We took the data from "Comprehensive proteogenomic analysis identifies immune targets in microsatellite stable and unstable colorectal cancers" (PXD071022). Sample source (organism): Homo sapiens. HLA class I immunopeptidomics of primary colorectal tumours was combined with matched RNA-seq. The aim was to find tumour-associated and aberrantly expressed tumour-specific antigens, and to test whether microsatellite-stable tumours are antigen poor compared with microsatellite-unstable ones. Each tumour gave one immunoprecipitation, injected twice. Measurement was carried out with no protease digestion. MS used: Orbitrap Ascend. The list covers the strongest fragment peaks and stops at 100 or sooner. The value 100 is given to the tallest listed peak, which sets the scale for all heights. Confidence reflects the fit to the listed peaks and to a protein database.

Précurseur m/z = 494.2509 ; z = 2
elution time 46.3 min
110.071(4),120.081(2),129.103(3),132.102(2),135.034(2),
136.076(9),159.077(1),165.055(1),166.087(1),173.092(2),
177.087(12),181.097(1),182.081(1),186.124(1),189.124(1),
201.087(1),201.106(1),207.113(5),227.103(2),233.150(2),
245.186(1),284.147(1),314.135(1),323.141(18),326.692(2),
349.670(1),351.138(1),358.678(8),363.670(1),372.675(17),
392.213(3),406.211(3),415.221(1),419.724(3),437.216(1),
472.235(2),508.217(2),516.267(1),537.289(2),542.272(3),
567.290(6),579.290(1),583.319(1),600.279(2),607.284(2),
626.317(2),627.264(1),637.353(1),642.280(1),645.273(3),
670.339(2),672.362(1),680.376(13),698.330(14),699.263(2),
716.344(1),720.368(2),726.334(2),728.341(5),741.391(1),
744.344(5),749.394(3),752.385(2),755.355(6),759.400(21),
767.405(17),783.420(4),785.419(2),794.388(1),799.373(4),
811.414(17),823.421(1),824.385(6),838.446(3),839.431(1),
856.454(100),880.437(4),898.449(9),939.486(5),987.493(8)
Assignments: y2 177.09, y5 516.27, y6 672.36, y7 759.40, y8 856.45, b4 472.24, b6 698.33, b6++ 349.67, b7 811.41, b7++ 406.21, b8 898.45, y2-H2O 159.08, y7-H2O 741.39, y8-H2O 838.45, y8-NH3 839.43, y8-H2O++ 419.72, b7-NH3 794.39, b8-H2O 880.44, a2 201.11, a6 670.34, a7 783.42, precursor 987.49, internal-PE 227.10, internal-PSRPE 567.29, internal-PSRPEL 680.38
Possible identities:
1. MPSRPELSA, 99%
PTMs: none; Elemental formula: C41H70N12O14S; Theoretical neutral mass: 986.4855 Da; Explained intensity: 57%; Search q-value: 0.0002; Protein: Rho-related GTP-binding protein RhoE (RND3, P61587); Protein positions: 220-228; Measured neutral mass: 986.487 Da